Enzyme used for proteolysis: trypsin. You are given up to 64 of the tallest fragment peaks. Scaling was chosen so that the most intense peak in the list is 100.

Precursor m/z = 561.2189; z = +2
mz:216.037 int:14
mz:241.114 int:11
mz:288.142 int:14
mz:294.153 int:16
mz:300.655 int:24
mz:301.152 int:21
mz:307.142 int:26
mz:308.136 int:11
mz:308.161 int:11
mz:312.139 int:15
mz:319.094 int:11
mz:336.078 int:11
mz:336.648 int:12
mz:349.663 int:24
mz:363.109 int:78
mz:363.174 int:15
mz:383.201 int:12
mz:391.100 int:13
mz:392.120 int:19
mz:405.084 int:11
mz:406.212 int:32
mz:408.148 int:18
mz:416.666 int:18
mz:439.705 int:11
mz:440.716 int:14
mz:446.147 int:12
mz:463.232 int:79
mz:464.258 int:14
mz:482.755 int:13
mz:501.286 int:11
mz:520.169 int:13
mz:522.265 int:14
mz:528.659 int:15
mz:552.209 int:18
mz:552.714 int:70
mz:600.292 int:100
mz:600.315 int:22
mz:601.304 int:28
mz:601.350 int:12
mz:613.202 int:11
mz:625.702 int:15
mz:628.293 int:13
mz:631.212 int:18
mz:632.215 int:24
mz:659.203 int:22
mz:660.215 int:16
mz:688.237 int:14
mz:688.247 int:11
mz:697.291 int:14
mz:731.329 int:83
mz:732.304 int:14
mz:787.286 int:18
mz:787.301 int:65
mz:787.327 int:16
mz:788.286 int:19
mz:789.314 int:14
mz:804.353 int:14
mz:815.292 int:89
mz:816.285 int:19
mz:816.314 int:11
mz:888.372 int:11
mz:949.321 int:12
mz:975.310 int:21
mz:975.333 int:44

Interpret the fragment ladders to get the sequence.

The precursor m/z of 561.2189 at charge 2+ translates to a neutral mass of 1120.423 Da.

Reading the y ions from the C-terminus, with water plus a proton (19.018) as the start:
y2 307.142: +288.124 = perhaps C(+57.02) + K (order unknown)
y3 406.212: +99.070 = V
y4 463.232: +57.020 = G
y5 600.292: +137.060 = H
y6 731.329: +131.037 = M
From the end of the y ladder to the whole peptide (MH+): 390.10 = a stretch that the mass alone does not identify

Take a proton (1.007) as the start and read the b series from the N-terminus:
b? 391.100: +390.093 = a stretch that the mass alone does not identify
b? 659.203: +268.103 = perhaps H + M (order unknown)
b? 815.292: +156.089 = perhaps R, or G + V (order unknown)
b? 975.333: +160.041 = C(+57.02)
Remaining mass between the last b ion and MH+ - H2O: 128.09 = K

Reading, N- to C-terminus: <gap 390.093>MHGVC[Carbamidomethyl]K (unresolved stretches are given as masses).

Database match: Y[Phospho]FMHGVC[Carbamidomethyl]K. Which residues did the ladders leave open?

390.093 = Y[Phospho]F (calculated 390.098)
Its calculated mass is 1120.424 Da, and the precursor gives 1120.423.

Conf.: 0.99
Identified fragments: y5 at 600.292, b6 at 815.292, y6 at 731.329, y4 at 463.232, a2 at 363.109, parent-NH3^2 at 552.714, a6 at 787.301, b7 at 975.333, y3 at 406.212, y2 at 307.142, y5^2 at 300.655, b4 at 659.203, parent-H2O^2 at 552.209, a4 at 631.212, b6^2 at 408.148, int. HGV at 294.153, b2 at 391.100, y7^2 at 439.705